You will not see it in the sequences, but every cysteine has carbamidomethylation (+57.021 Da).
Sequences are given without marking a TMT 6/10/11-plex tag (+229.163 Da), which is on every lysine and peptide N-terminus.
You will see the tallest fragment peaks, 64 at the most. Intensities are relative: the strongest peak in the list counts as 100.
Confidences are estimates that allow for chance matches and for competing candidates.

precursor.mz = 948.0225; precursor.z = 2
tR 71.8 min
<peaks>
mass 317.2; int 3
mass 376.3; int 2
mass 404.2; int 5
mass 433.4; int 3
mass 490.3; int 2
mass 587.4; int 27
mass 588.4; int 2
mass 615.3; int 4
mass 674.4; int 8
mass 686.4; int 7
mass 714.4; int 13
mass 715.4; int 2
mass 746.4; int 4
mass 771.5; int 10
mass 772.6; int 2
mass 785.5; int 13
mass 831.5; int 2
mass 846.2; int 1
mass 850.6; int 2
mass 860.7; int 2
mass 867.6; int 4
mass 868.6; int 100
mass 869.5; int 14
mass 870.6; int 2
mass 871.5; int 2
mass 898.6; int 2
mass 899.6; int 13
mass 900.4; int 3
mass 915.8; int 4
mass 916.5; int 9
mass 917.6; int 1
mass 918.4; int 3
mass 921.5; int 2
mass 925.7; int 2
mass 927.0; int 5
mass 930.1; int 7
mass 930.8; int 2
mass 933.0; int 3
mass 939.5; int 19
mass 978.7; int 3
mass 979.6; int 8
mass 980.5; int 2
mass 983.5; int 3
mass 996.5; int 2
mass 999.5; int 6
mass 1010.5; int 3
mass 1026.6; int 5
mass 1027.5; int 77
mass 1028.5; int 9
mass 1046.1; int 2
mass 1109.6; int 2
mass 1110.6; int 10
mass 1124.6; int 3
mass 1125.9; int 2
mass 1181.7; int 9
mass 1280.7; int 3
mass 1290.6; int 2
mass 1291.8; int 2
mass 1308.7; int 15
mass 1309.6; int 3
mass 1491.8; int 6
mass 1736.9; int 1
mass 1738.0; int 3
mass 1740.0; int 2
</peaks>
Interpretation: SSPNVANQPPSPGGK
Reliability: 99%
Modifications: only the fixed ones
Elemental formula: C76[13C]8H137N21[15N]2O26
Monoisotopic mass: 1894.0314 Da
Precursor error: -0.5 ppm
Share of listed intensity explained: 78%
Backbone bonds with an ion: 12 of 14
Order not fixed by the main ion series: P3-N4, G14-K15
Ion assignments: y2 433.4; y3 490.3; y4 587.4; y5 674.4; y6 771.5; y7 868.6; y9 1110.6; y10 1181.7; y13(2+) 746.4; b1 317.2; b2 404.2; b4 615.3; b5 714.4; b6 785.5; b7 899.6; b8 1027.5; b9 1124.6; b11 1308.7; y7-H2O 850.6; y8-H2O 978.7; y8-NH3 979.6; b8-NH3 1010.5; a5 686.4; a8 999.5; y4 13C 588.4; b5 13C 715.4; y6 13C 772.6; y7 13C 869.5; b7 13C 900.4; y8-NH3 13C 980.5; b8 13C 1028.5; b11 13C 1309.6

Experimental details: The specimen is from Homo sapiens. Digestion of the proteins employed trypsin. Setup: Orbitrap Fusion, CID. Low-resolution MS/MS; allow 0.5 m/z on fragment masses.